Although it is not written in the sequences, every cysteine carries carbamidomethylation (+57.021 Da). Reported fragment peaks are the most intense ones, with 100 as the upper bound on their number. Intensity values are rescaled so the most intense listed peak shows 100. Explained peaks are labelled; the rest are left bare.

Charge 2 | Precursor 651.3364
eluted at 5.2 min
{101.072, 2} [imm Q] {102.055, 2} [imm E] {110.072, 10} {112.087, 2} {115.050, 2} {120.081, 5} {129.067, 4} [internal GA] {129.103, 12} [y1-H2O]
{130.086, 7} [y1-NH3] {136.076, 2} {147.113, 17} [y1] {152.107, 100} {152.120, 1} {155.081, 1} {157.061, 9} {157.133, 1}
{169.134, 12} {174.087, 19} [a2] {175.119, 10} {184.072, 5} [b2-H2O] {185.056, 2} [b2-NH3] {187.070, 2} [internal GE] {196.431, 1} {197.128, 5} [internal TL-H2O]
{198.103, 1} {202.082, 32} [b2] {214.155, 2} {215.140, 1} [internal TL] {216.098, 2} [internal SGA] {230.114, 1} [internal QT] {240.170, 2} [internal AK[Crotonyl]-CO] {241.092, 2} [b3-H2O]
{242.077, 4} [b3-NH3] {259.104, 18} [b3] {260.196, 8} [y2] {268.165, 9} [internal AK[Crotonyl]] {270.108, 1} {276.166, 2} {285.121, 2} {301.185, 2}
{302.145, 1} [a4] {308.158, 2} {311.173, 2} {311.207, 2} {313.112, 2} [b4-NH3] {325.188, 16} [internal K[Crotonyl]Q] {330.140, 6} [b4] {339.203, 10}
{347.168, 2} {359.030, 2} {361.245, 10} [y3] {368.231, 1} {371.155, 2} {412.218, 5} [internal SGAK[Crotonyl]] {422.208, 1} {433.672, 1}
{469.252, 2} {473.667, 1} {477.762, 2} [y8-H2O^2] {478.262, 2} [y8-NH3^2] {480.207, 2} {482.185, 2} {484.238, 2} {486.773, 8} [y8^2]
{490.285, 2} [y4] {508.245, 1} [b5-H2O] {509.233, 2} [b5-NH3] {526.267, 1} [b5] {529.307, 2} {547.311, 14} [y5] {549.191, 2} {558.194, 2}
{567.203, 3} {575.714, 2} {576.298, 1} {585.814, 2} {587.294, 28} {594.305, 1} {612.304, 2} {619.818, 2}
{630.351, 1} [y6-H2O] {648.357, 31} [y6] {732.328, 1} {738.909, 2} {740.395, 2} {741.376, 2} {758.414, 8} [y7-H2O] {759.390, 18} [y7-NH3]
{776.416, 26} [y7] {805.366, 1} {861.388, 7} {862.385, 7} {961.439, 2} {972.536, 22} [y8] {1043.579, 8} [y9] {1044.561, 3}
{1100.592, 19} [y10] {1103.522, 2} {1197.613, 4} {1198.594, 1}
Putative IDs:
  NSGAK[Crotonyl]QTGETLK - near certain
Modifications: crotonylation on K5
Molecular formula: C54H92N16O21
Explained intensity: 56%
Bond coverage: 10 of 11
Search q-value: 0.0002
Organism: Escherichia coli
Measured neutral mass: 1300.658 Da
Order not shown by the fragments: N1-S2

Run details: The analysed material came from Escherichia coli. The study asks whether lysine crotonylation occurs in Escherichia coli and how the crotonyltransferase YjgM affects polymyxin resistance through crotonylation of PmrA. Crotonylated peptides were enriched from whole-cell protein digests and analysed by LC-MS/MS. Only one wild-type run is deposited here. Sample details: material: whole-cell protein; genotype: wild type; extract: crotonyl-lysine peptide enrichment. The protease used was trypsin. The spectra come from Q Exactive, and fragmentation was by HCD.